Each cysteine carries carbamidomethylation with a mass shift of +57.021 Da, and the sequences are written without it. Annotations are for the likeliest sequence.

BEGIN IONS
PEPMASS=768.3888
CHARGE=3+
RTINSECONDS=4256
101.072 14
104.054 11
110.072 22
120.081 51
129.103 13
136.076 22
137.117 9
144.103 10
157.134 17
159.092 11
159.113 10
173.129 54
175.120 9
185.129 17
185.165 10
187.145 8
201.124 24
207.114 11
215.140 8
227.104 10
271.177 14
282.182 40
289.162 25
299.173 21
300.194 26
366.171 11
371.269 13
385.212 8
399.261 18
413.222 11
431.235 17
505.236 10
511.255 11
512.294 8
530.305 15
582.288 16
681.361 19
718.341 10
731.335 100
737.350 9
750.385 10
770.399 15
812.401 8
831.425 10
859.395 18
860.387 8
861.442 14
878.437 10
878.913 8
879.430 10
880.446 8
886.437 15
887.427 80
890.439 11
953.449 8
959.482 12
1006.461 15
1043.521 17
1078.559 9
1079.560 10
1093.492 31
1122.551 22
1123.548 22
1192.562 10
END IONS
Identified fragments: 175.120: y1 +R, 289.162: y2 +N, 505.236: y4 +TD, 731.335: y6 +PE, 366.171: y6^2, 859.395: y7 +Q, 1006.461: y8 +F, 1093.492: y9 +S, 1192.562: y10 +V, 887.427: y16^2, 300.194: b3 +VSL, 399.261: b4 +V, 530.305: b5 +M, 878.913: y16-NH3^2, 282.182: b3-H2O, 512.294: b5-H2O, 159.113: a2, 371.269: a4, 173.129: SL-CO internal, 201.124: SL internal, 227.104: PE internal, 299.173: QAV internal, 431.235: SLVM internal, 511.255: PPSTQ internal, 582.288: PPSTQA internal, 101.072: immonium Q, 104.054: immonium M, 120.081: immonium F
Top hit: VSLVMPPSTQAVSFQPETDNR [99%]
Modified residues: none; Elemental formula: C99H159N27O34S; From protein: Codanin-1 (CDAN1, Q8IWY9); Position in protein: 420-440; Order not shown by the fragments: V1-L3, P6-A11, P16-E17, T18-D19

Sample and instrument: Organism of origin: Homo sapiens. Recorded for this sample: extract: whole proteome; method: triplex SILAC (light/medium/heavy), basic reversed-phase fractionation, Q Exactive; silac mix: light DMSO, medium lenalidomide 1 uM, heavy lenalidomide 10 uM; fraction: 13. Enzyme: trypsin. Fragmentation was done with HCD.